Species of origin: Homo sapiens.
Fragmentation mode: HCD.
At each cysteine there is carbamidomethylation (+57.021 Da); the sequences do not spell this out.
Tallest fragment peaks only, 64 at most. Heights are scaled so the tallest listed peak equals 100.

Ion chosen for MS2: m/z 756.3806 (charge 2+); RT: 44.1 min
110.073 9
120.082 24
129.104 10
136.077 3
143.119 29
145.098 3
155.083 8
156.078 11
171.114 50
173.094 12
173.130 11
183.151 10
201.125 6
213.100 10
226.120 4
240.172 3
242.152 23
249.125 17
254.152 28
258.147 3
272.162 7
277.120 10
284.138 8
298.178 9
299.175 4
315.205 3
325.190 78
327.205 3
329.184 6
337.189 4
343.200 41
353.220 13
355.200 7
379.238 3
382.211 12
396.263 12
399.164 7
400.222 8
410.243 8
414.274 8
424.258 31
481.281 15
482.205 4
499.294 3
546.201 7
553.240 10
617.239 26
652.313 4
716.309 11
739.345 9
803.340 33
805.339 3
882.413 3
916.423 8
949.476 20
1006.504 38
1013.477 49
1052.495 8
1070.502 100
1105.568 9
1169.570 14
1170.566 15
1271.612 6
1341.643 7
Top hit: AVATVGPISVAM[Oxidation]DAGH (0.99)
Elemental formula: C64H106N18O22S | Calculated mass: 1510.7450 Da | Taxon: Homo sapiens | Observed mass: 1510.747 Da | Order not fixed by the main ion series: A1-V2
What each peak is:
110.073 9 imm(H)
120.082 24 ?
129.104 10 ?
136.077 3 ?
143.119 29 a2
145.098 3 int(AT-CO)
155.083 8 int(GP)
156.078 11 y1
171.114 50 b2
173.094 12 int(AT)
173.130 11 int(TV-CO)
183.151 10 ?
201.125 6 int(TV)
213.100 10 y2
226.120 4 ?
240.172 3 ?
242.152 23 b3
249.125 17 ?
254.152 28 int(VGP)
258.147 3 int(TVG)
272.162 7 int(VAT)
277.120 10 ?
284.138 8 y3
298.178 9 int(PIS)
299.175 4 ?
315.205 3 a4
325.190 78 b4-H2O
327.205 3 ?
329.184 6 int(ATVG)
337.189 4 ?
343.200 41 b4
353.220 13 ?
355.200 7 int(TVGP)
379.238 3 ?
382.211 12 ?
396.263 12 ?
399.164 7 y4
400.222 8 ?
410.243 8 ?
414.274 8 ?
424.258 31 b5-H2O
481.281 15 b6-H2O
482.205 4 y5-CH4SO
499.294 3 b6
546.201 7 y5
553.240 10 y6-CH4SO
617.239 26 y6
652.313 4 y7-CH4SO
716.309 11 y7
739.345 9 y8-CH4SO
803.340 33 y8
805.339 3 ?
882.413 3 ?
916.423 8 y9
949.476 20 y10-CH4SO
1006.504 38 y11-CH4SO
1013.477 49 y10
1052.495 8 y11-H2O
1070.502 100 y11
1105.568 9 y12-CH4SO
1169.570 14 y12
1170.566 15 y12 isotope
1271.612 6 ?
1341.643 7 ?